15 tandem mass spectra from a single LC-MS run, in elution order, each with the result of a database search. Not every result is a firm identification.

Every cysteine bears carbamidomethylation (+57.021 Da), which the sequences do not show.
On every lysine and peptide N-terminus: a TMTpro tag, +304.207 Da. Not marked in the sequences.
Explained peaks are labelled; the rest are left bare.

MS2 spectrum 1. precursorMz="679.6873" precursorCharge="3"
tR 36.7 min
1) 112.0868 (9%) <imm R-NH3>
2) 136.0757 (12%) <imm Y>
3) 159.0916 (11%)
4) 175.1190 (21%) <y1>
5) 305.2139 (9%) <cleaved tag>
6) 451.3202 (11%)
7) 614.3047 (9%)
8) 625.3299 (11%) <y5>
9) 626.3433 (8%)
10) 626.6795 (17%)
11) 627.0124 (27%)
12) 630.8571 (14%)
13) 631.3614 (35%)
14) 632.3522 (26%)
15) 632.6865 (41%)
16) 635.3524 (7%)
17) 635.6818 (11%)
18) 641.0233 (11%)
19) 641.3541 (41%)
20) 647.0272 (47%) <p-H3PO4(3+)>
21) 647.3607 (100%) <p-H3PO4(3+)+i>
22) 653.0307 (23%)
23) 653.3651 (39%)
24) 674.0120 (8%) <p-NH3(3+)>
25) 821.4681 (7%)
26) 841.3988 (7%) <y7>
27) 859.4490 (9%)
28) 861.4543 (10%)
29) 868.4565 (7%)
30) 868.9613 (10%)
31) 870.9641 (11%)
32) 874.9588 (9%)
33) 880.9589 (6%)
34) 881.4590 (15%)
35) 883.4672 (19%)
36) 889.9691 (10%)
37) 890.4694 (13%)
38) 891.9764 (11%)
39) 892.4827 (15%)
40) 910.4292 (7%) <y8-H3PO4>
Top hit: LRPTRTS(ph)SESIYSR
Estimated probability: 35%
Alternative assignments: LRPTRT(ph)SSESIYSR, probability 10%; LRPTRTSS(ph)ESIYSR, probability 10%; LRPT(ph)RTSSESIYSR, probability 5%
The site of the modification is ambiguous.

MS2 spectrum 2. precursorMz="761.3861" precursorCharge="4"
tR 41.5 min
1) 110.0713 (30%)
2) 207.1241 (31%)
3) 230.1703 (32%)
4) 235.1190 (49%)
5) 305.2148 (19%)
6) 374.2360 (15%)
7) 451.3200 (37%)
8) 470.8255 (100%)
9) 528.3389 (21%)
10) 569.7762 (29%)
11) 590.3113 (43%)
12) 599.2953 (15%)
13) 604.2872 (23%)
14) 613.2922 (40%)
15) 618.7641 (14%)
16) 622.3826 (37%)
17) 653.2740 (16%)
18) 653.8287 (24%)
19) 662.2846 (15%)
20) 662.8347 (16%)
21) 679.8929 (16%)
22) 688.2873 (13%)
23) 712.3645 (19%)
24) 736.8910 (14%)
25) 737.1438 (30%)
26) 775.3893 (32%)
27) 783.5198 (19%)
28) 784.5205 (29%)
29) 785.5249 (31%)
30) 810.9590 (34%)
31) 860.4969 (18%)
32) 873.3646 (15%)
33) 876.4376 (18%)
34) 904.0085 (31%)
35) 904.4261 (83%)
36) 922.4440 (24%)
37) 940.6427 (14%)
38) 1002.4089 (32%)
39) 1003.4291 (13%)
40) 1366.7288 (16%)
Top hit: none found

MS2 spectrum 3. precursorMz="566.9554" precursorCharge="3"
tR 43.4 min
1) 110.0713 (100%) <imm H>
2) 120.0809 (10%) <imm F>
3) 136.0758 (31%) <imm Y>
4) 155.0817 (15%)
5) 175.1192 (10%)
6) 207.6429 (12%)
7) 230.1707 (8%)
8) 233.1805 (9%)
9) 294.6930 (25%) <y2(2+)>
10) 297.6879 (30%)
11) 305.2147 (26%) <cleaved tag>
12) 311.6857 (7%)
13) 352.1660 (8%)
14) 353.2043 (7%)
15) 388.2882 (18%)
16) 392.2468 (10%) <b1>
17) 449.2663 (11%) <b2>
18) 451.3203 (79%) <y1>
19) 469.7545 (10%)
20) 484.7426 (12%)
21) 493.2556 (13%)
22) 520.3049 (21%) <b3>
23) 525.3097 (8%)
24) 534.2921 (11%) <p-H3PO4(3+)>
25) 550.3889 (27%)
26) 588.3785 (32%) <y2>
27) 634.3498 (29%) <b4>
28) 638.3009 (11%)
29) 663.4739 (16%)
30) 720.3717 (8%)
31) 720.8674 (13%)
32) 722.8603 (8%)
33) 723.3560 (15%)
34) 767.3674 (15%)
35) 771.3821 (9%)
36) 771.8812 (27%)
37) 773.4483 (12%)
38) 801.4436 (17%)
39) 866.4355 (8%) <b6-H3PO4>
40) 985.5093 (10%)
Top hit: SGANYS(ph)FHK
Estimated probability: 95%
Alternative assignments: none
From protein: Drebrin-like protein (DBNL, Q9UJU6)
Position in protein: 136-144
Residues whose order the peaks leave open: Y5-F7

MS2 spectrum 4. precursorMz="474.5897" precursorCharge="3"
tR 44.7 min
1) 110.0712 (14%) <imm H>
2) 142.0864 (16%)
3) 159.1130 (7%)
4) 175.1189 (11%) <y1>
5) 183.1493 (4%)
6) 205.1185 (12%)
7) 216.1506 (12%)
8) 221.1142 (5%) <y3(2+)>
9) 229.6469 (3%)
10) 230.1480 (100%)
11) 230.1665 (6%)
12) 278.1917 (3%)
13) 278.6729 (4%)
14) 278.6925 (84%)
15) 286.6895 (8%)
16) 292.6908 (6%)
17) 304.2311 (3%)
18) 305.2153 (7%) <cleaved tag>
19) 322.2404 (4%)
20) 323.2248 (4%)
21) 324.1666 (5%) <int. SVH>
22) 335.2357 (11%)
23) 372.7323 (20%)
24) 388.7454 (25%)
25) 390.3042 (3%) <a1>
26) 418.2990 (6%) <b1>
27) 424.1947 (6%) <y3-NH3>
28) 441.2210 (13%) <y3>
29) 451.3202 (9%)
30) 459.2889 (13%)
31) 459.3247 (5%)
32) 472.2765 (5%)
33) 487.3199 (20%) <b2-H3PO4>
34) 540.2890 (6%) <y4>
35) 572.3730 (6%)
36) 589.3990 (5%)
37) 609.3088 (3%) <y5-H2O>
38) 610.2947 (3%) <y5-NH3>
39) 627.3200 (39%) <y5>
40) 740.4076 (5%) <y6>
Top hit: LS(ph)PISVHER
Estimated probability: 99%
Alternative assignments: none
From protein: Retinoblastoma-like protein 1 (RBL1, P28749)
Position in protein: 639-647
Residues whose order the peaks leave open: S2-P3, H7-E8

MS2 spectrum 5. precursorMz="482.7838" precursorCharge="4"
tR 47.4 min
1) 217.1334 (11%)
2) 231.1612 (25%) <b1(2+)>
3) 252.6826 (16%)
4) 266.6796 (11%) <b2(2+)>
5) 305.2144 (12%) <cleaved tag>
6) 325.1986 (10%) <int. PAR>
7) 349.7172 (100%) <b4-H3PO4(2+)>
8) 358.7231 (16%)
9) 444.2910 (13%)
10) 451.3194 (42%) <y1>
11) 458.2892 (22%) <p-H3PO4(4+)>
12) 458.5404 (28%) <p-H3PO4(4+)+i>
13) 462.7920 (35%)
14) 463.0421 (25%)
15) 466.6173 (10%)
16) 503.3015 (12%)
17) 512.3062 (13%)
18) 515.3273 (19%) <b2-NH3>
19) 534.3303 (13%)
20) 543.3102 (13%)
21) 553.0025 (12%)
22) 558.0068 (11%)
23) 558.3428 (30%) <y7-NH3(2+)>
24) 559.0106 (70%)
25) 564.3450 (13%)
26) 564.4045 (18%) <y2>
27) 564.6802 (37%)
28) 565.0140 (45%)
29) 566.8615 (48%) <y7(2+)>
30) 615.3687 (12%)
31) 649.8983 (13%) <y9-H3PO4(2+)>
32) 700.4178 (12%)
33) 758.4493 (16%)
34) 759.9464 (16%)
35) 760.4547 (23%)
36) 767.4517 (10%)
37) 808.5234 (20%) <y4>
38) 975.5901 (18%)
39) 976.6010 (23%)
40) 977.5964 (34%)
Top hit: RAPS(ph)PARPFLK
Estimated probability: 99%
Alternative assignments: none
From protein: Microtubule cross-linking factor 1 (MTCL1, Q9Y4B5)
Position in protein: 40-50
Residues whose order the peaks leave open: P3-S4, P5-R7, P8-F9

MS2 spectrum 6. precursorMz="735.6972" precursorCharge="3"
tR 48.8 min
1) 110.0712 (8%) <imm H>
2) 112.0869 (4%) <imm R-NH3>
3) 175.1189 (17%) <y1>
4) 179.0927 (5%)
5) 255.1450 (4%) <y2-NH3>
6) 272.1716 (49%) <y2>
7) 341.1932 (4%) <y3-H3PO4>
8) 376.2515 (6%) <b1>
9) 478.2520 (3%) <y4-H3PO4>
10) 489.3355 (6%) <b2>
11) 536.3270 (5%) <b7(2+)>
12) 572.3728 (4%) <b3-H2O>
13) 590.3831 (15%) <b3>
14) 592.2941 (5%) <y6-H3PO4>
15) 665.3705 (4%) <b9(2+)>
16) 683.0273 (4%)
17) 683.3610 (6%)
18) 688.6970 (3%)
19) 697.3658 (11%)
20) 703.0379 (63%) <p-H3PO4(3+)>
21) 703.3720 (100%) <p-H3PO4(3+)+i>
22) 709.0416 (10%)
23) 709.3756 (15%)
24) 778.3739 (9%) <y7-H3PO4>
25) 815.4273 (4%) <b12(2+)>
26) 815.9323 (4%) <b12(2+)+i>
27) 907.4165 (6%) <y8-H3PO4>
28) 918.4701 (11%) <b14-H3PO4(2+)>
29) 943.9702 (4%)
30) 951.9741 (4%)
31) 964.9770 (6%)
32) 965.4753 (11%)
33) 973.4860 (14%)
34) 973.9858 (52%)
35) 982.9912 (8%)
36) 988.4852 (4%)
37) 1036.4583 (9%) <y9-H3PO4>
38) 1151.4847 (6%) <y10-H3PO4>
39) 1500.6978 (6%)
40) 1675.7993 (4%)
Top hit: ALTPIRDEEWGGHS(ph)PR
Estimated probability: 99%
Alternative assignments: none
From protein: Lipolysis-stimulated lipoprotein receptor (LSR, Q86X29)
Position in protein: 451-466
Residues whose order the peaks leave open: P4-D7, W10-G12, H13-S14

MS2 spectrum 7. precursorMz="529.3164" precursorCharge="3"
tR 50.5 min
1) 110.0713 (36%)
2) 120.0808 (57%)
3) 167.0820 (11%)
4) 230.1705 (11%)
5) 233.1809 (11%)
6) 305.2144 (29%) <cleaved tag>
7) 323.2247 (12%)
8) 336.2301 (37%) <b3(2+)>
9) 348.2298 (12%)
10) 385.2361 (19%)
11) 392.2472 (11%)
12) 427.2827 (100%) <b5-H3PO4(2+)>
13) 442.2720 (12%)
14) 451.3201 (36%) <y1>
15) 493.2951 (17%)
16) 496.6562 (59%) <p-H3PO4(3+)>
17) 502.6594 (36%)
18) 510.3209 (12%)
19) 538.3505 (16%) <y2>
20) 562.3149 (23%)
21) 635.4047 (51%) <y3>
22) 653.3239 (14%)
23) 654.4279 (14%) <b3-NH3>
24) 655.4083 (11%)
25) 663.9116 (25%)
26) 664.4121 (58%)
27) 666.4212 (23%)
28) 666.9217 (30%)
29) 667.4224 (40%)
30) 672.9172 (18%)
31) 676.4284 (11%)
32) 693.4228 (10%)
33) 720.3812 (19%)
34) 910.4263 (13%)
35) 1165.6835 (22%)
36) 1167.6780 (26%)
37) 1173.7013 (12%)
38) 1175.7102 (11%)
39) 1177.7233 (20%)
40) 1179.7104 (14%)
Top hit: PIRLS(ph)PSK
Estimated probability: 99%
Alternative assignments: none
From protein: Trinucleotide repeat-containing gene 18 protein (TNRC18, O15417)
Position in protein: 1132-1139
Residues whose order the peaks leave open: P1-R3, L4-S5

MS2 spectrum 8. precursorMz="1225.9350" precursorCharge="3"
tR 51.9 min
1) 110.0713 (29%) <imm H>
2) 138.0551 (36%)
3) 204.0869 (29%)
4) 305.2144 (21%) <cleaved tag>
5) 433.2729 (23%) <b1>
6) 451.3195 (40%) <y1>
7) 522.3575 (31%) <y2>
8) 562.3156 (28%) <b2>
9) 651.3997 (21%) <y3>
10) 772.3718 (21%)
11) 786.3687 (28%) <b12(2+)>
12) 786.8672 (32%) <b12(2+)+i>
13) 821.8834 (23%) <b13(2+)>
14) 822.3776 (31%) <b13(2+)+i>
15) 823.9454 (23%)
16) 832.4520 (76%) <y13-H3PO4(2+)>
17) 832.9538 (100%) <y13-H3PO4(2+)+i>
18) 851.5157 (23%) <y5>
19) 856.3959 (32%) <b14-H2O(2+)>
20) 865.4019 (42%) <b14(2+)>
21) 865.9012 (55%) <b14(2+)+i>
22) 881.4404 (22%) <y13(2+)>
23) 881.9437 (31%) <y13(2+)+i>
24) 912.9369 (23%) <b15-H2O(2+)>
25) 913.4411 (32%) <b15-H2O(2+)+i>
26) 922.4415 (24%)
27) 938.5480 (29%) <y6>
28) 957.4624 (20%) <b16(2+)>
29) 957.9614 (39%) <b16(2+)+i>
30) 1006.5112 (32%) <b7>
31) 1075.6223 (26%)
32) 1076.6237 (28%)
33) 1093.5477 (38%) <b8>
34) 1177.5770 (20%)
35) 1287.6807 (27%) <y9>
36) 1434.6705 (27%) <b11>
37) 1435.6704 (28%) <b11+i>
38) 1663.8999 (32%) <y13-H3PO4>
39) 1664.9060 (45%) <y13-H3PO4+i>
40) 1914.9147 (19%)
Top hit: QEASTGQSPEDHASLAPPLS(ph)PDHSSLEAK selected as M+1
Estimated probability: 99%
Alternative assignments: none
From protein: Nestin (NES, P48681)
Position in protein: 452-480
Residues whose order the peaks leave open: A3-Q7, P9-D11, L15-A16, P17-S20, P21-H23, S25-L26

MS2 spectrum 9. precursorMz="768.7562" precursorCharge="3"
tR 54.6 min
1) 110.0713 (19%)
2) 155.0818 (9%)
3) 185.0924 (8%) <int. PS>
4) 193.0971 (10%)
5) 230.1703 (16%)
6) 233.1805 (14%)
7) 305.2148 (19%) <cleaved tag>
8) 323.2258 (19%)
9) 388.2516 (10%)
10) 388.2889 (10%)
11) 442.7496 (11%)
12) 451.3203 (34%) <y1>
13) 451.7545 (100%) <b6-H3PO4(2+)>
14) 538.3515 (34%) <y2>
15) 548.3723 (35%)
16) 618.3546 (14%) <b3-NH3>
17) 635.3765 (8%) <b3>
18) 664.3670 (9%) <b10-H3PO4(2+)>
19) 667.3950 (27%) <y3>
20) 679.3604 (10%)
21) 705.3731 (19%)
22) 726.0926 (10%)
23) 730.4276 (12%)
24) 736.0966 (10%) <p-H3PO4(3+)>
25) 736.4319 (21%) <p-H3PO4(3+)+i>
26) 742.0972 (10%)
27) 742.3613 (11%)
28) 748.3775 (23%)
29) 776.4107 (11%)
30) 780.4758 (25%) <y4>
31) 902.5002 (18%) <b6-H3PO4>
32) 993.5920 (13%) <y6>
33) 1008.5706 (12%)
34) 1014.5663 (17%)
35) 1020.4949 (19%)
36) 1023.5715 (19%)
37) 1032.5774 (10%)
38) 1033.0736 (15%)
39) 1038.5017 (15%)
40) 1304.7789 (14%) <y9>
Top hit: SSRPST(ph)PTINVLESK
Estimated probability: 80%
Alternative assignments: SSRPS(ph)TPTINVLESK, probability 15%
The site of the modification is ambiguous.
From protein: Histone-lysine N-methyltransferase EZH2 (EZH2, Q15910)
Position in protein: 362-376

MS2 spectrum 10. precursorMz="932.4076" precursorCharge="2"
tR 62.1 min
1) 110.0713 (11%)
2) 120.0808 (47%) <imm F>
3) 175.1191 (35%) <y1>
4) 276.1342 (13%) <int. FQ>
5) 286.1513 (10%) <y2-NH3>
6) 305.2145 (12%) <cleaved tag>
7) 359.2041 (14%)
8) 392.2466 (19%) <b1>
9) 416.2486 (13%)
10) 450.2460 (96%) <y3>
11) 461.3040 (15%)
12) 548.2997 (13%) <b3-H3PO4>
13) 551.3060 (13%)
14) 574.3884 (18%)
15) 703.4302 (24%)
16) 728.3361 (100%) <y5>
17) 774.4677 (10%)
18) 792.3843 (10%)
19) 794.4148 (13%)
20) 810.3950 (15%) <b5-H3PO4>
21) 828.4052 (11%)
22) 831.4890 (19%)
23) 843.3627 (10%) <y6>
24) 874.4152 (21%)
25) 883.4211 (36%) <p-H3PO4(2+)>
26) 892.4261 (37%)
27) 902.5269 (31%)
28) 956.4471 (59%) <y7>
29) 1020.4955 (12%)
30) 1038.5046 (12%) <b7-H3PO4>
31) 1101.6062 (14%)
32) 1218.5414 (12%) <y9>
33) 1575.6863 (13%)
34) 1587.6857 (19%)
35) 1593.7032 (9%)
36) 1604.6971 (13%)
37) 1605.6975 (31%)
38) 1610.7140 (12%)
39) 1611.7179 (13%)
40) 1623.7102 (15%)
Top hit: SSS(ph)FDLDYDFQR
Estimated probability: 75%
Alternative assignments: SS(ph)SFDLDYDFQR, probability 20%
The site of the modification is ambiguous.
From protein: Heterogeneous nuclear ribonucleoproteins C1/C2 (HNRNPC, P07910)
Position in protein: 119-130

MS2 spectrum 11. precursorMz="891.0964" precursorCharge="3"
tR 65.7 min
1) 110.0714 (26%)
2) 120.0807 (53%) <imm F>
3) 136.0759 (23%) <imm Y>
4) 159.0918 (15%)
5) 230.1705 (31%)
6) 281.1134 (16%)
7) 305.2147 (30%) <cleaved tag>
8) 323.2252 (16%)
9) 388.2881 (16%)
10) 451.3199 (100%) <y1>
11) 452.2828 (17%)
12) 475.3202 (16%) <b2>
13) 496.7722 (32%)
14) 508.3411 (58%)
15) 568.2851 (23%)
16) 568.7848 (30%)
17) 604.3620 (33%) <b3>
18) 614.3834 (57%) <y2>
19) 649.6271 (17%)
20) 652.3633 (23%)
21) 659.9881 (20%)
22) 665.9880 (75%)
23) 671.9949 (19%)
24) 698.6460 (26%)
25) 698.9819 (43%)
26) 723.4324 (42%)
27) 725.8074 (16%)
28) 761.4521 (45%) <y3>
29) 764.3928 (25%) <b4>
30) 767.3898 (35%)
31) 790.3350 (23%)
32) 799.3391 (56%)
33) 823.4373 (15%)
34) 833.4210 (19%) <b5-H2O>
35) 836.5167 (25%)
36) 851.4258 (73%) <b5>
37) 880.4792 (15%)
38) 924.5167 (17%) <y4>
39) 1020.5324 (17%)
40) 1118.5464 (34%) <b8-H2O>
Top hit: GLECSPSTPTMNS(ph)YFYK selected as M+1
Estimated probability: 35%
Alternative assignments: GLECSPST(ph)PTMNSYFYK selected as M+1, probability 20%; GLECSPS(ph)TPTMNSYFYK selected as M+1, probability 15%; GLECSPSTPT(ph)MNSYFYK selected as M+1, probability 15%
The site of the modification is ambiguous.
From protein: Protein VAC14 homolog (VAC14, Q08AM6)
Position in protein: 513-529

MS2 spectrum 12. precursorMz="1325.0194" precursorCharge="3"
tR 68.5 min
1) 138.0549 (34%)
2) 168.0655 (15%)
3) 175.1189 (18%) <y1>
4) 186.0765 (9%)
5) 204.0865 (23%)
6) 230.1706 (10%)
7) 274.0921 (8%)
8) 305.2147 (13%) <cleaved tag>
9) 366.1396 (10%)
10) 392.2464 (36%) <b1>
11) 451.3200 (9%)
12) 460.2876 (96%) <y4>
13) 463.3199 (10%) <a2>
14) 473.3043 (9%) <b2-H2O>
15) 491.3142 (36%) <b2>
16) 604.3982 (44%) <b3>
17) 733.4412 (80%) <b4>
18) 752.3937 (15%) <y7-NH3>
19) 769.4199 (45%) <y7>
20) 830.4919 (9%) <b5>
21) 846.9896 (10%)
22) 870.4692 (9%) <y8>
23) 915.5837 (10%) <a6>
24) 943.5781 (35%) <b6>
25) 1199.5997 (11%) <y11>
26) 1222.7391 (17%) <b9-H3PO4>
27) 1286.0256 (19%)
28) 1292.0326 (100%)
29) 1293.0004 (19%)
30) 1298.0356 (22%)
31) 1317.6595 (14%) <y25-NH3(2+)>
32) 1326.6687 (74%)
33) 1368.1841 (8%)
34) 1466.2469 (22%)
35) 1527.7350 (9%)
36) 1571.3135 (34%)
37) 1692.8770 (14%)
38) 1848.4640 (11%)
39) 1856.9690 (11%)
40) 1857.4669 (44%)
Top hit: SVIEPLPVT(ph)PTRDVATSPISPTENNTTPPDALTR selected as M+2
Estimated probability: 30%
Alternative assignments: SVIEPLPVTPTRDVATS(ph)PISPTENNTTPPDALTR selected as M+2, probability 15%; SVIEPLPVT(ph)PTRDVATSPISPTENN(deam)TTPPDALTR selected as M+1, probability 15%; SVIEPLPVT(ph)PTRDVATSPISPTEN(deam)NTTPPDALTR selected as M+1, probability 10%

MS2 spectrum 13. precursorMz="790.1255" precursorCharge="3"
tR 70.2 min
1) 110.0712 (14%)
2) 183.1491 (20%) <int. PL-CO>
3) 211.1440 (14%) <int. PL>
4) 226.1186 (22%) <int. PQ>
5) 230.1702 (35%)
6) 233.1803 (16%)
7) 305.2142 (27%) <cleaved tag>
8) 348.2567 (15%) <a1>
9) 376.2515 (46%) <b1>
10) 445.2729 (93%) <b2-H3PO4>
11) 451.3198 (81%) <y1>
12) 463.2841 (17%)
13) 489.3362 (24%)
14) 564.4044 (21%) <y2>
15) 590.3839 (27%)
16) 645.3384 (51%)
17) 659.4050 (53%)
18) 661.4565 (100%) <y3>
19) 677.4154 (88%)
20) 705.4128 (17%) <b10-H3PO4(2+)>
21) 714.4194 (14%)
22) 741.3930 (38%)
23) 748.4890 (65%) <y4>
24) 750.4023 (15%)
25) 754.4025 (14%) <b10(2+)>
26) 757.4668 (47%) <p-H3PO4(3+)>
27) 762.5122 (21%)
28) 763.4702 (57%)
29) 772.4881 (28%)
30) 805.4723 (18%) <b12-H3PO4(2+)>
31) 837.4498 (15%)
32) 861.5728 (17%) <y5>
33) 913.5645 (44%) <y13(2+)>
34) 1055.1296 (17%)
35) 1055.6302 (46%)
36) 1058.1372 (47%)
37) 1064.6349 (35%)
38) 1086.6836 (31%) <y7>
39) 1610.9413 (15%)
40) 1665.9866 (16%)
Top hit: AS(ph)PLRPLYPQISPLK
Estimated probability: 98%
Alternative assignments: none
From protein: Forkhead box protein K1 (FOXK1, P85037)
Position in protein: 212-226
Residues whose order the peaks leave open: P3-Y8, P9-Q10

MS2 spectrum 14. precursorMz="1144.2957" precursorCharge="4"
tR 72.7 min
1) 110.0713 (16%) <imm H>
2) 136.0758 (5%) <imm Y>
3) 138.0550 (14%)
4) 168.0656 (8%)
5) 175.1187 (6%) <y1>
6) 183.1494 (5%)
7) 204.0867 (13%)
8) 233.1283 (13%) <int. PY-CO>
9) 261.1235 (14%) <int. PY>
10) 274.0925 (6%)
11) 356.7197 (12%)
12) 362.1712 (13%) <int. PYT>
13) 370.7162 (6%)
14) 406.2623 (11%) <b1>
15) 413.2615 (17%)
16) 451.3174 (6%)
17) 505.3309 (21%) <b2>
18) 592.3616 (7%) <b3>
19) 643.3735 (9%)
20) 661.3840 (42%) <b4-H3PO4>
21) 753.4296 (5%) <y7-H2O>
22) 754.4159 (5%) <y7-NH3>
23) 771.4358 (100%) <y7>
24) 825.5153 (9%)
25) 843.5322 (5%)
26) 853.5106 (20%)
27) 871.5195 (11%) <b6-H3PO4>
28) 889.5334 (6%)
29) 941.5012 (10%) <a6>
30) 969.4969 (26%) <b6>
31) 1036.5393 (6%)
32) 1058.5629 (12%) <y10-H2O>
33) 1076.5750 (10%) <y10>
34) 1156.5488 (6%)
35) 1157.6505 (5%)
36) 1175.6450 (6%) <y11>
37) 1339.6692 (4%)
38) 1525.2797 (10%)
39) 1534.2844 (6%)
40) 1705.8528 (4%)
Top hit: TVSS(ph)PIPYTPS(ph)PSSSRPIS(ph)PGLSYASHTVGFTPPTSLTR
Estimated probability: 55%
Alternative assignments: TVSS(ph)PIPYTPSPS(ph)SSRPIS(ph)PGLSYASHTVGFTPPTSLTR, probability 15%; TVSS(ph)PIPYTPS(ph)PS(ph)SSRPISPGLSYASHTVGFTPPTSLTR, probability 15%
The site of the modification is ambiguous.
From protein: Coiled-coil domain-containing protein 6 (CCDC6, Q16204)
Position in protein: 349-387

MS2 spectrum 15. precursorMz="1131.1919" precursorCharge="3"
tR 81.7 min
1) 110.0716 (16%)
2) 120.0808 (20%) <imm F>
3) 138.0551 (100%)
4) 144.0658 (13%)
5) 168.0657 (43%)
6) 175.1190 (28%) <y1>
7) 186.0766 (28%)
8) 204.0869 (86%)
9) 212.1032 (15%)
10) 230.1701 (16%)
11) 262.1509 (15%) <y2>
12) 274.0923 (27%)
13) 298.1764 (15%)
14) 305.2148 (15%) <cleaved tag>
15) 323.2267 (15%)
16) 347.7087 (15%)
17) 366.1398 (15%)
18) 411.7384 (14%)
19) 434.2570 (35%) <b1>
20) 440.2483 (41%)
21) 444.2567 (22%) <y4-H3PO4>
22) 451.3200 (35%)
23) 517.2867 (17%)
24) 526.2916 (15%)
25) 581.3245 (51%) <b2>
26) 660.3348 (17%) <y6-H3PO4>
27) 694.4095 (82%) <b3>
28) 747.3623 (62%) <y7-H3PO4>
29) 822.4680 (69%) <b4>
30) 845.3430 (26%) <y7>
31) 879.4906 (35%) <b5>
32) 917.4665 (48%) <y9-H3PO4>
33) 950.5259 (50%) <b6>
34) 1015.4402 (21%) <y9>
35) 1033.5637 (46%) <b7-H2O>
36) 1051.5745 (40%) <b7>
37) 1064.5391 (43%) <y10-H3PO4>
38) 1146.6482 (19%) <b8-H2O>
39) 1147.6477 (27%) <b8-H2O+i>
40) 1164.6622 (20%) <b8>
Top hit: EFLQGATITEACDGSDDIFGLSTDS(ph)LSR selected as M+2
Estimated probability: 85%
Alternative assignments: EFLQGATITEACDGSDDIFGLSTDSLS(ph)R selected as M+2, probability 5%
The site of the modification is ambiguous.
From protein: Rab-3A-interacting protein (RAB3IP, Q96QF0)
Position in protein: 133-160
Residues whose order the peaks leave open: T9-F19, G20-L21, S22-L26

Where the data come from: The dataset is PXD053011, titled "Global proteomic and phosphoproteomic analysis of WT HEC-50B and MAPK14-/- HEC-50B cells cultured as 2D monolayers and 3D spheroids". The sample was taken from Homo sapiens. Sample conditions: strain: HEC-50B; material: cells; time: 12 days culture; extract: phosphopeptides (Fe-NTA enrichment); mixed conditions: wild type and MAPK14 knockout, 2D monolayer and 3D spheroid; fraction: 2. Digestion: trypsin. Mass spectrometer: Orbitrap Exploris 480. Fragmentation method: HCD.